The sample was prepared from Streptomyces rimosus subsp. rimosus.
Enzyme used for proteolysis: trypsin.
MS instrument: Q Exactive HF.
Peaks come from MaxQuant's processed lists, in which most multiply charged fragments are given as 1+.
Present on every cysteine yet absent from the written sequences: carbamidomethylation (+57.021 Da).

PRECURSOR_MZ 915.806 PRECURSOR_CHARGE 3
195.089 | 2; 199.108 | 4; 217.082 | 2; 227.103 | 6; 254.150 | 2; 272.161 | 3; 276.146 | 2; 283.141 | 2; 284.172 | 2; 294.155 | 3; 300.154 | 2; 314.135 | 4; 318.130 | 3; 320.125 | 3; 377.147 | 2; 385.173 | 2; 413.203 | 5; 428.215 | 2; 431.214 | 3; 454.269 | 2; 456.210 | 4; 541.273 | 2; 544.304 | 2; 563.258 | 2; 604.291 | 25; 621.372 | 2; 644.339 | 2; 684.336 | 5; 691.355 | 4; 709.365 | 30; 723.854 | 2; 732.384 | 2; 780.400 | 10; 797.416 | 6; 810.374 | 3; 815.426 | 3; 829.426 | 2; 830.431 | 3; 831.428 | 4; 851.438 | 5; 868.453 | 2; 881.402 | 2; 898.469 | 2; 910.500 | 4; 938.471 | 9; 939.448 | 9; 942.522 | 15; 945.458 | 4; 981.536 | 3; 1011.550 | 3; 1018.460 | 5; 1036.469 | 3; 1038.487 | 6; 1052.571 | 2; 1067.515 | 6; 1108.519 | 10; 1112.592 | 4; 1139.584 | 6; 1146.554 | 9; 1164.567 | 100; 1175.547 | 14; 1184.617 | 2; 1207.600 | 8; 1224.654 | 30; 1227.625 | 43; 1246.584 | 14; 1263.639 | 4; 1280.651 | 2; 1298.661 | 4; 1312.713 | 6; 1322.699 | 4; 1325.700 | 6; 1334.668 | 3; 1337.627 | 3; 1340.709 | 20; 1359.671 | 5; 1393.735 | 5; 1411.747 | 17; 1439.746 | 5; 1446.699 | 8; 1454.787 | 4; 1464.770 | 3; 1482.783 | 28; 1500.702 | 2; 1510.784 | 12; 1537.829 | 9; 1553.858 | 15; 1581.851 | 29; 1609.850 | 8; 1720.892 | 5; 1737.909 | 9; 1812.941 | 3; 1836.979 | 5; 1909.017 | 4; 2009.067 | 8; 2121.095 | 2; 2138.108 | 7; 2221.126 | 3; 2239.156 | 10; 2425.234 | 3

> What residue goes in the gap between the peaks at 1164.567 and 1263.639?
A gap of 99.072 fits valine (V), residue mass 99.068.

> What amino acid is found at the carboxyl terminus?
K (lysine).

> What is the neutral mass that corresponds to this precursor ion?
2744.396 Da, which is the difference m/z − 1.00728 multiplied by 3.

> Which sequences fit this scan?
TDTLIDRPTVDLAAVPESAAPAEQHK - 99%

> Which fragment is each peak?
y2 = 284.172 | y4 = 541.273 | y6 = 709.365 | y7 = 780.400 | y8 = 851.438 | y9 = 938.471 | y10 = 1067.515 | y11 = 1164.567 | y12 = 1263.639 | y13 = 1334.668 | b2 = 217.082 | b3 = 318.130 | b4 = 431.214 | b5 = 544.304 | b7 = 815.426 | b10 = 1112.592 | b11 = 1227.625 | b12 = 1340.709 | b13 = 1411.747 | b14 = 1482.783 | b15 = 1581.851 | y6-H2O = 691.355 | y11-H2O = 1146.554 | b4-H2O = 413.203 | b7-H2O = 797.416 | b13-H2O = 1393.735 | b14-H2O = 1464.770 | a12 = 1312.713 | a14 = 1454.787 | a15 = 1553.858 | PT internal = 199.108 | PE internal = 227.103 | DLA internal = 300.154 | PES internal = 314.135 | PESA internal = 385.173 | PESAA internal = 456.210 | PAEQH internal = 563.258

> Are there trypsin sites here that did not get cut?
Missed sites: 0.

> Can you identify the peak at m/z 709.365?
m/z 709.365 represents y6, namely the last 6 residues (PAEQHK), charge 1+.

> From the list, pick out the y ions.
y2, y4, y6, y7, y8, y9, y10, y11, y12 and y13.

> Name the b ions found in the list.
b2, b3, b4, b5, b7, b10, b11, b12, b13, b14 and b15.